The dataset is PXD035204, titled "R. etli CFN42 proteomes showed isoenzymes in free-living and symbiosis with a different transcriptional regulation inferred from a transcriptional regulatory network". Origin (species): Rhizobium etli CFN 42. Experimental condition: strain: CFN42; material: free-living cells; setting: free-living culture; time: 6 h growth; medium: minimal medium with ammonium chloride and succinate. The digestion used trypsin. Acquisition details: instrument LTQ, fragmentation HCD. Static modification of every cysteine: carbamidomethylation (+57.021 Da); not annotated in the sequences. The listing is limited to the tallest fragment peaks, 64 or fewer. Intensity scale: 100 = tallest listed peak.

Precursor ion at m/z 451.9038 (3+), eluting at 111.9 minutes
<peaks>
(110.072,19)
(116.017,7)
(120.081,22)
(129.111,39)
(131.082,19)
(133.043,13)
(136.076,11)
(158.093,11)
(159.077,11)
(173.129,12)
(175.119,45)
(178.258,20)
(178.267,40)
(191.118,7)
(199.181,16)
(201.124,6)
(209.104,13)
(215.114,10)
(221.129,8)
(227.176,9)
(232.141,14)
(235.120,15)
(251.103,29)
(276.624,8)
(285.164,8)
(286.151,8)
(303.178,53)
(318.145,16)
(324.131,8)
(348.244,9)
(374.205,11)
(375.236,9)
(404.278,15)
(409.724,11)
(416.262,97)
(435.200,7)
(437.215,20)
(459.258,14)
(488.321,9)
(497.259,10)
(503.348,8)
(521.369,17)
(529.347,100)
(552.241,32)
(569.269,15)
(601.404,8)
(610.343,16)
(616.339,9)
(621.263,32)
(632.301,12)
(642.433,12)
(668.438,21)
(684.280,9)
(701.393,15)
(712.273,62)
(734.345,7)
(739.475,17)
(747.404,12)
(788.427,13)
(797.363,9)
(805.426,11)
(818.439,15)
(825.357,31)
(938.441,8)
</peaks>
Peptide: HADLDCILLAGR, high, 99%
PTMs: only the fixed ones
Calculated mass: 1352.6871 Da
Precursor error: +1.8 ppm
Cleavages seen: 10 of 11
From protein: Probable L-fucose dehydrogenase protein (RHE_CH00494, Q2KCX1)
Taxon: Rhizobium etli
Order not fixed by the main ion series: H1-A2
Fragment annotation: 110.072 -> imm(H), 133.043 -> imm(C(cam)), 158.093 -> y1-NH3, 175.119 -> y1, 199.181 -> int. IL-CO, 209.104 -> b2, 215.114 -> y2-NH3, 227.176 -> int. IL, 232.141 -> y2, 276.624 -> b5(2+), 286.151 -> y3-NH3, 303.178 -> y3, 324.131 -> b3, 416.262 -> y4, 437.215 -> b4, 529.347 -> y5, 552.241 -> b5, 642.433 -> y6, 684.280 -> a6, 712.273 -> b6, 797.363 -> a7, 825.357 -> b7, 938.441 -> b8
Looks chimeric with: SAEDAVNSLVAHINHAR (4+), giving 159.077 -> b2, 497.259 -> y4, 610.343 -> y5, 747.404 -> y6, 818.439 -> y7